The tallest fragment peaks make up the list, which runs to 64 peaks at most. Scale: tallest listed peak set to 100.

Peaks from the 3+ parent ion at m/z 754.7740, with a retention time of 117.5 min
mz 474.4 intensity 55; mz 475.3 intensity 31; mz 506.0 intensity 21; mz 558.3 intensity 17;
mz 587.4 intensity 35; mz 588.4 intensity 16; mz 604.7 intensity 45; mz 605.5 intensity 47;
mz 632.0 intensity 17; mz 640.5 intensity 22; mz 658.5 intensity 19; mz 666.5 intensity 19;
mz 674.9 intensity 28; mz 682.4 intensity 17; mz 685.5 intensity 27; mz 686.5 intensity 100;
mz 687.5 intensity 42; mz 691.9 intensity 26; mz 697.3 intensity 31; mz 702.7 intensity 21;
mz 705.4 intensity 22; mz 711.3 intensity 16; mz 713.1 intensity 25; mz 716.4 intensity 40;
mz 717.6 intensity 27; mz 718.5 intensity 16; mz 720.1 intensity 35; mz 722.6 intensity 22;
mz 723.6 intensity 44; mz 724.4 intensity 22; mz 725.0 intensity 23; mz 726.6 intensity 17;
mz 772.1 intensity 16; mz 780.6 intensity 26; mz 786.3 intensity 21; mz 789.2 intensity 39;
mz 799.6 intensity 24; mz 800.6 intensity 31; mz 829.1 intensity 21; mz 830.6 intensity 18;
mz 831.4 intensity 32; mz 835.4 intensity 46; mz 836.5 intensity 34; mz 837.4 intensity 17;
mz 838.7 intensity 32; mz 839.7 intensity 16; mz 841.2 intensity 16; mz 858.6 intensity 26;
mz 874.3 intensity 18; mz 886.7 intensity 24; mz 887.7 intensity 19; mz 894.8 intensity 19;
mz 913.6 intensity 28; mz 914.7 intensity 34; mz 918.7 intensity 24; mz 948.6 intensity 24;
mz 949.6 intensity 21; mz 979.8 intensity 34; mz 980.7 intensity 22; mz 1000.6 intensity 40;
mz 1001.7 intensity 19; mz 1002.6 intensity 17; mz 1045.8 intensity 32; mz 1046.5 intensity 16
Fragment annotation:
474.4	y4+
587.4	y5+
686.5	y6+
799.6	y7+
913.6	y8+
979.8	y16++
1045.8	y17++
858.6	b7+
558.3	b9++
632.0	b10++
789.2	b13++
838.7	b14++
588.4	y5+ isotope
687.5	y6+ isotope
Assignment: ATK[Label:2H(4)]EDR[Label:13C(6)]FQEFSNIVIPLIK[Label:2H(4)] [confident, 99%]
PTMs: a SILAC label on K3, a heavy SILAC label on R6 and a SILAC label on K19
Precursor error: +1.5 ppm
Bonds covered: 10 of 18
Organism: Homo sapiens

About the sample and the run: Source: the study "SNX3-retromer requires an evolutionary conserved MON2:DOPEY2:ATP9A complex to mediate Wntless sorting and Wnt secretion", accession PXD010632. The origin of the sample is Homo sapiens. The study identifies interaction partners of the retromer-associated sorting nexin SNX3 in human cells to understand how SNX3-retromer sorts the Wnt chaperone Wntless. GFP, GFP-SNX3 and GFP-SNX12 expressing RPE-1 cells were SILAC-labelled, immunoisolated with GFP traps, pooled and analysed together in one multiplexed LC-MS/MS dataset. The sample: strain: RPE-1; material: cell lysate; extract: GFP nanotrap immunoprecipitation; silac channels: GFP (light), GFP-SNX3 (medium), GFP-SNX12 (heavy). For digestion, trypsin was used. Data were collected with CID fragmentation on LTQ Orbitrap Velos. Fragments were measured at unit resolution, so match them within 0.5 m/z.